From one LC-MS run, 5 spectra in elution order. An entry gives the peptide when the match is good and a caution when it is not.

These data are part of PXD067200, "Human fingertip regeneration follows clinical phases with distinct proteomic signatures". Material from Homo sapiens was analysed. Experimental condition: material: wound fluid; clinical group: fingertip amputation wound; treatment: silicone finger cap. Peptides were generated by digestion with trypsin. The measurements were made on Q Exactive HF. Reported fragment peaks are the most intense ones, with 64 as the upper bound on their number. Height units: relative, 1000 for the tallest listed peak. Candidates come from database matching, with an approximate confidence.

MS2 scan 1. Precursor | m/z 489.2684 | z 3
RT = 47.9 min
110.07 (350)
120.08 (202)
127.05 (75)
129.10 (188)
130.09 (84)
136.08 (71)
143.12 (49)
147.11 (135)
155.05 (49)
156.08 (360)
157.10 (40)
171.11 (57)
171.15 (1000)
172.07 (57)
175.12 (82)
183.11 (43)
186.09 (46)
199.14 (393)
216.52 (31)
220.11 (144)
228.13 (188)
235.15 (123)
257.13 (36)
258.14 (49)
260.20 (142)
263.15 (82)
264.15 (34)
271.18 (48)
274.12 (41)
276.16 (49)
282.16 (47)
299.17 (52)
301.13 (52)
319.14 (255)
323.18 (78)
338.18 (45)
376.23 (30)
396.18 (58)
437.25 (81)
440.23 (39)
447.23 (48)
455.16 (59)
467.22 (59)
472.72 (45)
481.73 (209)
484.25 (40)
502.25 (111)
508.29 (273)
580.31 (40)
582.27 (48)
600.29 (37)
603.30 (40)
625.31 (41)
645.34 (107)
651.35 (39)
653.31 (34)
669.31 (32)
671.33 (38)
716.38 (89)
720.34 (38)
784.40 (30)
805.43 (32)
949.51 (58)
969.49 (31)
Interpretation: VVAGVANALAH[+15.9949]KYH, strong
Modified residues: oxidation on H11
Precursor mass error: -0.3 ppm
Intensity explained: 46%
What each peak is: 171.15 a2, 199.14 b2, 156.08 y1, 110.07 immonium H, 319.14 y2, 228.13 int VAG, 136.08 immonium Y, 301.13 y2-H2O, 299.17 int NAL, 582.27 y4-H2O, 447.23 y3, 338.18 int LAH[+15.9949], 671.33 y5, 600.29 y4, 257.13 int ANA, 969.49 y8, 784.40 y6

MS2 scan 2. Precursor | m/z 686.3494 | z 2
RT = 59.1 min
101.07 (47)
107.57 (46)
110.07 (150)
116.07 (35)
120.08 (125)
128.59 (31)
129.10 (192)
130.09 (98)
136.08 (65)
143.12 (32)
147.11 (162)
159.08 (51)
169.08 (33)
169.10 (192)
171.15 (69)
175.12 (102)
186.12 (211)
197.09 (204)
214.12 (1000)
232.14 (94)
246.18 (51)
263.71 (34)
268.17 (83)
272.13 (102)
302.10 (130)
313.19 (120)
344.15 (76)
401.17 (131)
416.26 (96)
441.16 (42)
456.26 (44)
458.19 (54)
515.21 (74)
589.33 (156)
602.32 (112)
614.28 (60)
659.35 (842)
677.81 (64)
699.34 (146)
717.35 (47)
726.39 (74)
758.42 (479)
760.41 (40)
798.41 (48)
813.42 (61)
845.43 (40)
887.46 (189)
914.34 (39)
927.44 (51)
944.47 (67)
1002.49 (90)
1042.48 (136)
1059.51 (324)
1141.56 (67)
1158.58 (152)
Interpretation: VNVD[+57.0215]EVGGEALGR, weak; else VNVDE[+57.0215]VGGEALGR, very weak
What each peak is for the first candidate: 214.12 b2, 659.35 y7, 758.42 y8, 1059.51 y10, 186.12 a2, 197.09 b2-NH3, 887.46 y9, 1158.58 y11, 1042.48 y10-NH3, 401.17 int VD[+57.0215]E, 302.10 int D[+57.0215]E, 313.19 b3, 602.32 y6, 175.12 y1, 416.26 y4, 232.14 y2, 515.21 int NVD[+57.0215]E, 1141.56 y11-NH3, 614.28 b5, 458.19 int D[+57.0215]EVG

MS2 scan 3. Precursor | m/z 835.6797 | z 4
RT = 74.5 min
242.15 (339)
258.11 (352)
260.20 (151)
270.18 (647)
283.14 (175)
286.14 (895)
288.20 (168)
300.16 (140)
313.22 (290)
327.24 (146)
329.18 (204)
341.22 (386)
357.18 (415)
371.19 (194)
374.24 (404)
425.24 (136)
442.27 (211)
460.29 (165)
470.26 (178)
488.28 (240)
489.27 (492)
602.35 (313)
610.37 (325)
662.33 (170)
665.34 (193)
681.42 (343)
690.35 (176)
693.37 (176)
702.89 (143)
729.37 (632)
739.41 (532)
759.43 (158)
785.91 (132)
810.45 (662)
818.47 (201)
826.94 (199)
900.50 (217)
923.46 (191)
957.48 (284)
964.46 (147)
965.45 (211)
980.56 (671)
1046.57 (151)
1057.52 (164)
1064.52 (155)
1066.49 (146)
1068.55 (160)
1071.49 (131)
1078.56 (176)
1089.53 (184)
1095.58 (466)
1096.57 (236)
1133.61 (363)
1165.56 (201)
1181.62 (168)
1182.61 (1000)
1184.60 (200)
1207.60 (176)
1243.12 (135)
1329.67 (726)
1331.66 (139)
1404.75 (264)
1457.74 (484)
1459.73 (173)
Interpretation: VADALTNAVAHVDDM[+15.9949]PNALSALSDLHAHK[+58.0055]LR, very weak
What each peak is: 286.14 b3, 1329.67 b26++, 357.18 b4, 957.48 y26+++, 442.27 a5, 329.18 a4, 1089.53 y19++, 470.26 b5, 1207.60 y21++, 288.20 y2, 1243.12 y22++

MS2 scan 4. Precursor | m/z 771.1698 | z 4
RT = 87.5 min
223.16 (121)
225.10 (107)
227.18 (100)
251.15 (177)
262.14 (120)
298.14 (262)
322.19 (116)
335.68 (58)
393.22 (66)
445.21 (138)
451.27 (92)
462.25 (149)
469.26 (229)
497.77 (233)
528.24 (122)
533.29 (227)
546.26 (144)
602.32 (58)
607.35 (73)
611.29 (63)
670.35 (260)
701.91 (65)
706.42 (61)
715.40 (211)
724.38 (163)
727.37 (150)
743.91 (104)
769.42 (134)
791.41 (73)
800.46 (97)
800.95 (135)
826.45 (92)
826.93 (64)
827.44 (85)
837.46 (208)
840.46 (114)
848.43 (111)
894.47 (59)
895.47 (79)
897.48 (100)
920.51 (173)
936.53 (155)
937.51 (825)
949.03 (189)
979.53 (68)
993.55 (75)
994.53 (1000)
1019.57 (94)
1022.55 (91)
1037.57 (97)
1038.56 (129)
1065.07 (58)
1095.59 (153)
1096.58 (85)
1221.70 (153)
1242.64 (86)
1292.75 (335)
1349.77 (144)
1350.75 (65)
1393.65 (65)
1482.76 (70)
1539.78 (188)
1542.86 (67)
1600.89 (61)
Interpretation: LLSHC[+57.0215]LLVTLAAHLPAE[+57.0215]FTPAVHASLDK, very weak; else LLSHC[+57.0215]LLVTLAAH[+57.0215]LPAEFTPAVHASLDK, very weak; else LLSHC[+57.0215]LLVTLAAHLPAEFTPAVH[+57.0215]ASLDK, very weak
What each peak is for the first candidate: 937.51 y9, 1292.75 b12, 670.35 y6, 469.26 y9++, 533.29 y5, 715.40 b13++, 837.46 b7, 949.03 b17++, 1539.78 y14, 251.15 int HL, 724.38 b6, 936.53 b8, 1221.70 b11, 462.25 y4, 769.42 y7, 1038.56 y10, 223.16 int HL-CO, 262.14 y2, 322.19 int AHL, 840.46 y8, 225.10 int SH, 227.18 b2, 1037.57 b9, 1019.57 b9-H2O, 451.27 b4, 1022.55 b18++, 827.44 y15++ iso1, 895.47 y16++, 1542.86 b14, 393.22 int LAAH, 826.93 y15++, 611.29 b5, 335.68 y6++, 1065.07 y20-NH3++

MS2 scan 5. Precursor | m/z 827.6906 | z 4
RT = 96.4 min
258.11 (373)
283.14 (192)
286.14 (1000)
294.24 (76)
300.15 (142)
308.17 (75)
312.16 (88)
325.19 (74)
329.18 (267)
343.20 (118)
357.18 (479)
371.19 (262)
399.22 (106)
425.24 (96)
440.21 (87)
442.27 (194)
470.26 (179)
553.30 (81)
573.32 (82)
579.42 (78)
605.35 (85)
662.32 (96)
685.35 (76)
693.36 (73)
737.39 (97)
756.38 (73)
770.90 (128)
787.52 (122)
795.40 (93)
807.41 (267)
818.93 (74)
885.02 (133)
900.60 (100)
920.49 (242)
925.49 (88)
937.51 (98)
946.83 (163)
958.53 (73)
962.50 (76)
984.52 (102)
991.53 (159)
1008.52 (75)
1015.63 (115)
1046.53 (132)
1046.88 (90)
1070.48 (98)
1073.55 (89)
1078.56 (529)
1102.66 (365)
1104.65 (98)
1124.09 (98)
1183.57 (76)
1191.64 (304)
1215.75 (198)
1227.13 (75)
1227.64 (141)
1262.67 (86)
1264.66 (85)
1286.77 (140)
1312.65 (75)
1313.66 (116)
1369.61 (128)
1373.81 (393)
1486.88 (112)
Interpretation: VADALTNAVAHVDDMPNALSALSDLHAHK[+42.0470]LR, very weak
What each peak is: 286.14 b3, 357.18 b4, 258.11 int ADA, 1191.64 y21++, 329.18 a4, 371.19 int ADAL, 442.27 a5, 283.14 int PNA, 470.26 b5, 946.83 y26+++, 300.15 int DAL, 1046.53 y29+++, 343.20 int ALSA, 984.52 y27+++, 1073.55 y19++, 553.30 b6-H2O, 685.35 b7, 1312.65 b26-H2O++, 308.17 int VAH, 1227.13 y22++, 958.53 y17++, 756.38 b8